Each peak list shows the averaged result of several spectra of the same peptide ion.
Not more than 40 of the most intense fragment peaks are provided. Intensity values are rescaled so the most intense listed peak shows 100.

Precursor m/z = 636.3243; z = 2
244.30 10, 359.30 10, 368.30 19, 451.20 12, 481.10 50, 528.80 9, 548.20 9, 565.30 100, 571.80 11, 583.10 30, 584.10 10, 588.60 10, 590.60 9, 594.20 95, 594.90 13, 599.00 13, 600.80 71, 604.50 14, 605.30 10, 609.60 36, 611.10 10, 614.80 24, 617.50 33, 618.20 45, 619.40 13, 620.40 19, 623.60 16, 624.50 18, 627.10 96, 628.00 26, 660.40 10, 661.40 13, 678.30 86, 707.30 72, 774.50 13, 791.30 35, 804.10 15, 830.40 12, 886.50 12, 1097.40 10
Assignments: 451.20 (y3), 565.30 (y4), 678.30 (y5), 791.30 (y6), 481.10 (b4), 594.20 (b5), 707.30 (b6), 1097.40 (b9), 548.20 (y4-NH3), 627.10 (p-H2O 2+)
Hits:
  Q[Gln->pyro-Glu]QQLLLNEM[Oxidation]R (almost certain, 99%)
Modifications: cyclisation to pyroglutamate on Q1 and oxidation on M9
Elemental formula: C53H90N16O18S
Bonds covered: 5 of 9
Taxon: Schizosaccharomyces pombe

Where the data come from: This sample is of Schizosaccharomyces pombe origin. Dissociation method: CID. Fragment masses are of low resolution, good to about 0.5 m/z.